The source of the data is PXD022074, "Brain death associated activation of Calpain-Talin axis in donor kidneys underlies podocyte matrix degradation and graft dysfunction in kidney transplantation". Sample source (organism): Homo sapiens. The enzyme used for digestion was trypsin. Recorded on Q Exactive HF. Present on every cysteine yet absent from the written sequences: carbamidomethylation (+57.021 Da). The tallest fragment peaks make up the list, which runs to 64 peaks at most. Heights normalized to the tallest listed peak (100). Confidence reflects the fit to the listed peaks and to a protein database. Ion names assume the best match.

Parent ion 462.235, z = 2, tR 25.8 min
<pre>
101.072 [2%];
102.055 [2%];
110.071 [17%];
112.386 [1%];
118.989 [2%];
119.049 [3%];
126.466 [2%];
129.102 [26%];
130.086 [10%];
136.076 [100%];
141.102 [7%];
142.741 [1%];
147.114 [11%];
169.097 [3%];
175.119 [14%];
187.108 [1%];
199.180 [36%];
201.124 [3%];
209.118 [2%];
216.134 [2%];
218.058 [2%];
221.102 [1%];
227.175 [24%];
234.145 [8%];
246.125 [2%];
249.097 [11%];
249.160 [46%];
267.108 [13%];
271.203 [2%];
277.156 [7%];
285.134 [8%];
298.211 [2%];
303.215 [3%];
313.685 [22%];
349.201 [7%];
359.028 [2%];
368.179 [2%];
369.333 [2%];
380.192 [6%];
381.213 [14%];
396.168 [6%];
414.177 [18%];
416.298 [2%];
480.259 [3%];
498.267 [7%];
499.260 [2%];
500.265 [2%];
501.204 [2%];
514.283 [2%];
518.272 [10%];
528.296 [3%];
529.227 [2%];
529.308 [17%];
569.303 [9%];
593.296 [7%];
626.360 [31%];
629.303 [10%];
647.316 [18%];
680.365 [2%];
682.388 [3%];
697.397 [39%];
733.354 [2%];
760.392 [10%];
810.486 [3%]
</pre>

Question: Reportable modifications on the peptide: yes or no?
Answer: Modifications to report: none.

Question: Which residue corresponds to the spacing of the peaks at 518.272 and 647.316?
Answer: The difference is 129.044, which corresponds to glutamate (E), residue mass 129.043.

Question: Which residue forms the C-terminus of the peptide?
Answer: Lysine, K.

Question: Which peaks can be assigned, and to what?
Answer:
ion	m/z
E immonium	102.055
H immonium	110.071
y1-H2O	129.102
y1-NH3	130.086
Y immonium	136.076
y1	147.114
y2-H2O	216.134
y2	234.145
int(EH-H2O)	249.097
a2	249.160
int(EH)	267.108
b2	277.156
int(HF)	285.134
int(IEH)	380.192
y3	381.213
int(EHF-H2O)	396.168
int(EHF)	414.177
y4-H2O	500.265
y4	518.272
y5-H2O	629.303
y5	647.316
y6	760.392

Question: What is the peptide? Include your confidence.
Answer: YIEHFSK
ID confidence: almost certain, 99%